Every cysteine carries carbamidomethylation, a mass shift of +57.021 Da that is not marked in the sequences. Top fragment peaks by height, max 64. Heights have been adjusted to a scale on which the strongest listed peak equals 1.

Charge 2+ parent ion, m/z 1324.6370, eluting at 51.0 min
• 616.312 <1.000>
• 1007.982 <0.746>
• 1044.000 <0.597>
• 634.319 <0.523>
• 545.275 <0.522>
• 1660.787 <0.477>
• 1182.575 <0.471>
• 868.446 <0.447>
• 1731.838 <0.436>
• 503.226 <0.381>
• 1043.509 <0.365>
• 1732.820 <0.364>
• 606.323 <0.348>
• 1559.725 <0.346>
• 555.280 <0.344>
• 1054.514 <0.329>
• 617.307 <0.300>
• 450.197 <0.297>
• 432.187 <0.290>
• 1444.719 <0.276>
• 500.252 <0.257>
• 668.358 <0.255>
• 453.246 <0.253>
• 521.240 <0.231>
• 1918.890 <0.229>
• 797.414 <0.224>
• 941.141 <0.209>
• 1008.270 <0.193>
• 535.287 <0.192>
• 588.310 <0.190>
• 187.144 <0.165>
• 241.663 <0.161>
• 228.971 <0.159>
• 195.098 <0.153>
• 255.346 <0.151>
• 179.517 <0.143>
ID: AGGYTIAPWATDYVQWAELGYTSK
How sure: very strong, 99%
Calculated monoisotopic mass: 2647.2595 Da
Matched intensity: 66%
Cleavages seen: 13 of 23
From protein: Bacterial extracellular solute-binding protein (FEAC_02050, A0A0D8FX36)
Position in protein: 317-340
Organism: Ferrimicrobium acidiphilum
Order not shown by the fragments: A1-T5, P8-W9, Y13-V14, G20-K24
Annotation:
• 616.312 <1.000> b7-H2O
• 1007.982 <0.746> y17++
• 1044.000 <0.597> unknown
• 634.319 <0.523> b7
• 545.275 <0.522> b6-H2O
• 1660.787 <0.477> y14
• 1182.575 <0.471> y10
• 868.446 <0.447> y8
• 1731.838 <0.436> y15
• 503.226 <0.381> unknown
• 1043.509 <0.365> y18++
• 1732.820 <0.364> unknown
• 606.323 <0.348> a7
• 1559.725 <0.346> y13
• 555.280 <0.344> y5
• 1054.514 <0.329> y9
• 617.307 <0.300> unknown
• 450.197 <0.297> b5
• 432.187 <0.290> b5-H2O
• 1444.719 <0.276> y12
• 500.252 <0.257> WAEL internal
• 668.358 <0.255> y6
• 453.246 <0.253> unknown
• 521.240 <0.231> unknown
• 1918.890 <0.229> unknown
• 797.414 <0.224> y7
• 941.141 <0.209> unknown
• 1008.270 <0.193> unknown
• 535.287 <0.192> unknown
• 588.310 <0.190> unknown
• 187.144 <0.165> unknown
• 241.663 <0.161> unknown
• 228.971 <0.159> unknown
• 195.098 <0.153> unknown
• 255.346 <0.151> unknown
• 179.517 <0.143> unknown

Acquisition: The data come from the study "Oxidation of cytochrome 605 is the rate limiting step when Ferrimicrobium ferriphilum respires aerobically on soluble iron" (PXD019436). Sample source (organism): Ferrimicrobium acidiphilum DSM 19497. Sample details: strain: DSM 19497; material: cells. The proteins were cleaved with trypsin. How were the spectra acquired? On Orbitrap Fusion, using HCD.